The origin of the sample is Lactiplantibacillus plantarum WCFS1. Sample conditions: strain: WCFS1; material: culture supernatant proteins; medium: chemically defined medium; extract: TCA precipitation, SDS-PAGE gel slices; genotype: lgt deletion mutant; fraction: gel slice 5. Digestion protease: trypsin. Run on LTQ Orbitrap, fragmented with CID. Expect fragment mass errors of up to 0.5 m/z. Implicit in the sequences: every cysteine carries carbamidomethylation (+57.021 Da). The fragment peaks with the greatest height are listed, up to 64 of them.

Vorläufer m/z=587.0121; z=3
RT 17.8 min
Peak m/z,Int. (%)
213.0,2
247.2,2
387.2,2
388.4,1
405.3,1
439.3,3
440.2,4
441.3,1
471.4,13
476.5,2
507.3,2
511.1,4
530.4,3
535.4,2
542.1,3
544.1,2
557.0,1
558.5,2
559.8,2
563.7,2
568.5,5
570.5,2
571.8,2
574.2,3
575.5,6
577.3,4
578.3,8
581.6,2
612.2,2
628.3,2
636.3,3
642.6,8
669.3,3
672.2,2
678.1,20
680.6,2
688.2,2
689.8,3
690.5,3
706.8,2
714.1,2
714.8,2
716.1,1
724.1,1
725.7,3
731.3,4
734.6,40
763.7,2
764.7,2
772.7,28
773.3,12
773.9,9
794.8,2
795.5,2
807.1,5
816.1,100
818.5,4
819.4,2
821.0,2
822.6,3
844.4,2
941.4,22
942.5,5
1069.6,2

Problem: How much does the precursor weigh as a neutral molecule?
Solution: 1758.014 Da = 3 × (m/z − 1.00728).

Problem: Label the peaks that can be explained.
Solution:
* 731.3 = y6
* 941.4 = y8
* 471.4 = y8++
* 535.4 = y9++
* 678.1 = y12++
* 734.6 = y13++
* 816.1 = y14++
* 577.3 = b5
* 690.5 = b6
* 818.5 = b7
* 819.4 = b7 isotope
* 942.5 = y8 isotope

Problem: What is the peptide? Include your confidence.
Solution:
1. KYIATLKPIQQEQAK	very strong

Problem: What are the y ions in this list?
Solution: y6, y8, y9, y12, y13 and y14.

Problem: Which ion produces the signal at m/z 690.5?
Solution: The ion b6 gives the peak at m/z 690.5; it corresponds to the first 6 residues (KYIATL), charge 1+.